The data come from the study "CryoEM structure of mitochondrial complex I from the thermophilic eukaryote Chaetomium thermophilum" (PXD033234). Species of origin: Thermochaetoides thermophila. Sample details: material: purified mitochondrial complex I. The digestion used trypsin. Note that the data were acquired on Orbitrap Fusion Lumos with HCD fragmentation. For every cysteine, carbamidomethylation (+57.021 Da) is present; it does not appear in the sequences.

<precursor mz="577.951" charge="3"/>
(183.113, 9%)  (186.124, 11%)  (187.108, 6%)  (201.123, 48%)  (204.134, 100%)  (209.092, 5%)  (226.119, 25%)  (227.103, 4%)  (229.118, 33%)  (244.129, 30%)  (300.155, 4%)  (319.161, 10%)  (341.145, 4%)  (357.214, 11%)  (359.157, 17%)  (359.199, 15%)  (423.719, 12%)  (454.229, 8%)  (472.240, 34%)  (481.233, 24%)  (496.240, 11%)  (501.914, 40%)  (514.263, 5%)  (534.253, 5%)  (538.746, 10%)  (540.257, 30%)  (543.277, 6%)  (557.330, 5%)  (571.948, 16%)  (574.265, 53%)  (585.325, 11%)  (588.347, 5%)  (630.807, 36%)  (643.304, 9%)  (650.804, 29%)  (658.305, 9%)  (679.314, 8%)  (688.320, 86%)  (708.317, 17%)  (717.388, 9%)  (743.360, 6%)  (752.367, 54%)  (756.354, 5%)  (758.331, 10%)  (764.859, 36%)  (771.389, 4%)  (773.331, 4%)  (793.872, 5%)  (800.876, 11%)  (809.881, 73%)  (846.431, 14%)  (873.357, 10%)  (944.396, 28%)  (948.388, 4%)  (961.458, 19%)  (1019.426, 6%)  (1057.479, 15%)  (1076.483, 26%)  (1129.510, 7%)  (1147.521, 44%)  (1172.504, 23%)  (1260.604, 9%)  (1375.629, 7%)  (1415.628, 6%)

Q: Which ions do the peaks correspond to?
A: y2-18 186.124, y2-17 187.108, a2 201.123, y2 204.134, b2 229.118, int(DK) 244.129, int(DIA) 300.155, y3 319.161, b3 357.214, int(DKD) 359.157, y6^2 359.199, y7^2 423.719, b4-18 454.229, b4 472.240, y8^2 481.233, y13^3 501.914, int(ERID) 514.263, y9^2 538.746, y14^3 540.257, a5 557.330, prec-18^3 571.948, y10^2 574.265, b5 585.325, y5 588.347, y11^2 630.807, b11^2 650.804, y12-18^2 679.314, y12^2 688.320, y6 717.388, y13-18^2 743.360, y13^2 752.367, b13-17^2 756.354, b13^2 764.859, b7 771.389, y14-18^2 800.876, y14^2 809.881, y7 846.431, y8 961.458, y9 1076.483, y10-18 1129.510, y10 1147.521, y11 1260.604, y12 1375.629

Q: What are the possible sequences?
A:
  IDKDIADDEERIDGK: secure, 99%